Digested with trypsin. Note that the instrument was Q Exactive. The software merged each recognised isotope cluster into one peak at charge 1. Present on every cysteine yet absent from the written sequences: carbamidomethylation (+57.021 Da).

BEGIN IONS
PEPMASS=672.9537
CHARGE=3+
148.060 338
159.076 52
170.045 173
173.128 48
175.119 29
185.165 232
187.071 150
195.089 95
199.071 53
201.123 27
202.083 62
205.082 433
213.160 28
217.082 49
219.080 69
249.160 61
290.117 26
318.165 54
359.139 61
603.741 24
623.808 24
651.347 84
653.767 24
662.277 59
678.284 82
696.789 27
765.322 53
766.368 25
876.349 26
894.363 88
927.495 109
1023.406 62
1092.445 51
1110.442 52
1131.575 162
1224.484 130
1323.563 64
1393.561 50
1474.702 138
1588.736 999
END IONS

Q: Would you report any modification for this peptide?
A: Modifications to report: none.

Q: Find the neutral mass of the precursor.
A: Applying (m/z − 1.00728) × 3 yields 2015.839 Da.

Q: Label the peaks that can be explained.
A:
ion	m/z
y1	148.060
internal AS	159.076
internal SL-CO	173.128
y2-H2O	187.071
b2	195.089
internal ES-H2O	199.071
internal SL	201.123
internal SN	202.083
y2	205.082
internal ES	217.082
internal SM	219.080
internal SMA	290.117
y3	318.165
b11-H2O++	603.741
b12-NH3++	653.767
b12++	662.277
b6	678.284
b13-H2O++	696.789
b7	765.322
b8-H2O	876.349
b8	894.363
b9	1023.406
b10-H2O	1092.445
b10	1110.442
b11	1224.484
b12	1323.563
b13-NH3	1393.561

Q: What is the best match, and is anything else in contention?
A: {"GHPQEESEESNVSMASLGE": "secure, 99%"}

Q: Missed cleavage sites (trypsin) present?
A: Missed sites: 0.

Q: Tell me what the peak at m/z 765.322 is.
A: You are looking at b7 at m/z 765.322, which corresponds to the first 7 residues (GHPQEES), charge 1+.

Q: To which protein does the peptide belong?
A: Secretogranin-1 (CHGB, P05060), residues 305 to 323.

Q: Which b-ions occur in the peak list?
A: b2, b6, b7, b8, b9, b10, b11 and b12.